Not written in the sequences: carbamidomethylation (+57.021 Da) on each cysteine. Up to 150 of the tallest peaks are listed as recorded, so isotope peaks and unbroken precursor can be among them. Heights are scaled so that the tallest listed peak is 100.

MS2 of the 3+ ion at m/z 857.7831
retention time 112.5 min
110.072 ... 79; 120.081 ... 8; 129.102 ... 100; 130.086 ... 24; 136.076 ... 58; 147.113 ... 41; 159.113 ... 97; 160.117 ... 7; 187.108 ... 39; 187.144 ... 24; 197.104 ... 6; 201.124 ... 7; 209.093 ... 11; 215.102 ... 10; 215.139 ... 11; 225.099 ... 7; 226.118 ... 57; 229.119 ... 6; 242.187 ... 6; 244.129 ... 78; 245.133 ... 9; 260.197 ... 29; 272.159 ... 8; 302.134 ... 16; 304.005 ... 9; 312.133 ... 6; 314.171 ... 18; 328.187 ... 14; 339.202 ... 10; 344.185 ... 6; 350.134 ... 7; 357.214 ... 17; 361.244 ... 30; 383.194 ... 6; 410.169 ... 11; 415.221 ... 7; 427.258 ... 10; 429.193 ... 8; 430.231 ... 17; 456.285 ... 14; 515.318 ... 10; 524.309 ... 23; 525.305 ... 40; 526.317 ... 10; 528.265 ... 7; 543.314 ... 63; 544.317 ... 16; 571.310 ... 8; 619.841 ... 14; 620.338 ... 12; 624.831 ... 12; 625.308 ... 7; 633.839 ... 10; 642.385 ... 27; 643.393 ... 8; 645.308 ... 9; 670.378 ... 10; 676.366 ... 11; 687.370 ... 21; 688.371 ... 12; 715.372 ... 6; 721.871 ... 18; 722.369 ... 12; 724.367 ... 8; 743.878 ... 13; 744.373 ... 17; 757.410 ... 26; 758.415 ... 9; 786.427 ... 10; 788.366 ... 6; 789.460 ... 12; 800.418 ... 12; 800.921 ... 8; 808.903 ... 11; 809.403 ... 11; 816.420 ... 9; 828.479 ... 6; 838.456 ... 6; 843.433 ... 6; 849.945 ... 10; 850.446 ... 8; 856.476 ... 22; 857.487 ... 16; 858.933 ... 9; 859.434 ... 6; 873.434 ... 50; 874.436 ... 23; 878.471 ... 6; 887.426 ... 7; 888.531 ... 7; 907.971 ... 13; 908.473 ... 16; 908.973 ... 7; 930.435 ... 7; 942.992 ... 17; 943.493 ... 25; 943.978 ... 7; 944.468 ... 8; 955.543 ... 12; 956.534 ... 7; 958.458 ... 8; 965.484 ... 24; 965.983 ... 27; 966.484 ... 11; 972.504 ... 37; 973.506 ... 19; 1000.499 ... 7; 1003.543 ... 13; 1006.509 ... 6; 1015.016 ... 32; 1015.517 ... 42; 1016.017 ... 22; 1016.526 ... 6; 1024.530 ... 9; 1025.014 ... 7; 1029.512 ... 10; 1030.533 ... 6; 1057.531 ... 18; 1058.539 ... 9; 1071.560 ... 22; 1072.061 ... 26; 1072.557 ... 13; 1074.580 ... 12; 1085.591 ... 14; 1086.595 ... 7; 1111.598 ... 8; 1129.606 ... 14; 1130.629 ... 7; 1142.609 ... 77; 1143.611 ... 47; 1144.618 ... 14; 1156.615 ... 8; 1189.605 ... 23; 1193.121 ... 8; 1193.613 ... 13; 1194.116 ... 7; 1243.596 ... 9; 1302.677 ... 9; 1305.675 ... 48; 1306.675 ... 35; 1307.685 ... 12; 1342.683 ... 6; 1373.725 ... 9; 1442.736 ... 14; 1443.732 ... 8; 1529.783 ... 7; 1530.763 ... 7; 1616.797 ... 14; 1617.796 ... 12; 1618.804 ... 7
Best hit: SVDKLVDVVSSHYGLVGEYYTIK, probability 0.99
PTMs: none; Chemical formula: C118H183N27O37; Calculated mass: 2570.3268 Da; Explained intensity: 78%; Cleavages seen: 19 of 22; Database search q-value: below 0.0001; Protein: Oligoendopeptidase (pepF, A0AAI8QGY9); Precursor neutral mass: 2570.327 Da; Residues whose order the peaks leave open: S1-V2
Matched peaks:
110.072 immonium H
129.102 y(1)-H2O
130.086 y(1)-NH3
136.076 immonium Y
147.113 y(1)
159.113 a(2)
160.117 a(2) iso1
187.108 b(2)
187.144 TI-CO internal
197.104 SH-CO internal
215.102 VD internal
215.139 TI internal
225.099 SH internal
242.187 y(2)-H2O
244.129 DK internal
245.133 DK internal iso1
260.197 y(2)
272.159 b(5)++
302.134 b(3)
312.133 SSH internal
314.171 VDV internal
328.187 LVD internal
344.185 y(5)++
350.134 GEY internal
357.214 DKL internal
361.244 y(3)
427.258 LVDV internal
430.231 b(4)
456.285 VDKL internal
515.318 a(5)
524.309 y(4)
525.305 b(5)-H2O
543.314 b(5)
544.317 b(5) iso1
624.831 b(12)-H2O++
633.839 b(12)++
642.385 b(6)
643.393 b(6) iso1
687.370 y(5)
688.371 y(5) iso1
715.372 b(13)++
721.871 y(12)++
722.369 y(12)++ iso1
743.878 b(14)++
744.373 b(14)++ iso1
757.410 b(7)
758.415 b(7) iso1
800.418 b(15)++
800.921 b(15)++ iso1
808.903 y(14)++
809.403 y(14)++ iso1
816.420 y(6)
873.434 y(7)
874.436 y(7) iso1
878.471 b(17)++
907.971 y(16)++
908.473 y(16)++ iso1
908.973 y(16)++ iso2
942.992 b(18)++
943.493 b(18)++ iso1
955.543 b(9)
965.484 y(17)++
965.983 y(17)++ iso1
966.484 y(17)++ iso2
972.504 y(8)
973.506 y(8) iso1
1006.509 y(18)-NH3++
1015.016 y(18)++
1015.517 y(18)++ iso1
1016.017 y(18)++ iso2
1016.526 y(18)++ iso3
1024.530 b(19)++
1071.560 y(19)++
1072.061 y(19)++ iso1
1072.557 y(19)++ iso2
1085.591 y(9)
1086.595 y(9) iso1
1111.598 b(11)-H2O
1129.606 b(11)
1142.609 y(10)
1143.611 y(10) iso1
1144.618 y(10) iso2
1193.121 y(21)++
1193.613 y(21)++ iso1
1194.116 y(21)++ iso2
1305.675 y(11)
1306.675 y(11) iso1
1307.685 y(11) iso2
1442.736 y(12)
1443.732 y(12) iso1
1616.797 y(14)
1617.796 y(14) iso1
1618.804 y(14) iso2

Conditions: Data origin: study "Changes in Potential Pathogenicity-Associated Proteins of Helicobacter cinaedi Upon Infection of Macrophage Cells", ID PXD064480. The sample material stems from Helicobacter cinaedi CCUG 18818 = ATCC BAA-847. The sample: strain: ATCC BAA-847. The proteins underwent trypsin digestion. Analysis was carried out on Q Exactive HF.